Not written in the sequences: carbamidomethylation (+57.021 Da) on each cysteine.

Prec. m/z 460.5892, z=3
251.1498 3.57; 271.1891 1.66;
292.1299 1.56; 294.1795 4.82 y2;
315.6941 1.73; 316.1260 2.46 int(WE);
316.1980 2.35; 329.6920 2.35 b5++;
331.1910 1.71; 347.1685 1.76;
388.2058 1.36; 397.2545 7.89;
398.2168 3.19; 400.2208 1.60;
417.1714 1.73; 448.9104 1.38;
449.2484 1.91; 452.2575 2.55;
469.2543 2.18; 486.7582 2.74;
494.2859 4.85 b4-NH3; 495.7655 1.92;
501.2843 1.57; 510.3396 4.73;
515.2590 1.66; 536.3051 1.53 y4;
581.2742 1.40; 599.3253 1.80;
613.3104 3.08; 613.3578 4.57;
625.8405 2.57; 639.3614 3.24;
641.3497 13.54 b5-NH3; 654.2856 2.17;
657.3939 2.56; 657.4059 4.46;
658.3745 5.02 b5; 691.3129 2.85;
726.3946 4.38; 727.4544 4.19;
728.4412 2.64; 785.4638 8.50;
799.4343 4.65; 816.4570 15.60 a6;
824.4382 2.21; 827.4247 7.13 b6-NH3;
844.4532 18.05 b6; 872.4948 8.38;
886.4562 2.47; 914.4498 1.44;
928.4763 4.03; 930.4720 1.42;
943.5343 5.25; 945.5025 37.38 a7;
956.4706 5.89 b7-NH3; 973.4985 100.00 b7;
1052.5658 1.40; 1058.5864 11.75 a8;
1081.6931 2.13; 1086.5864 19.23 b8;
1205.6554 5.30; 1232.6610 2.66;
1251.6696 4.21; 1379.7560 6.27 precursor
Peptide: RRPTFWEIFK, probability 0.85

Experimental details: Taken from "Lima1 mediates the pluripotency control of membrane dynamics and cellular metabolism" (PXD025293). The sample material stems from Mus musculus. Experimental condition: treatment: proximity-dependent biotinylation of Lima1 interactors; extract: anti-biotin antibody enrichment of biotinylated peptides. Proteins were digested with trypsin. The instrument in this experiment was timsTOF Pro. Charge deconvolution was applied to those fragments whose charge was readable.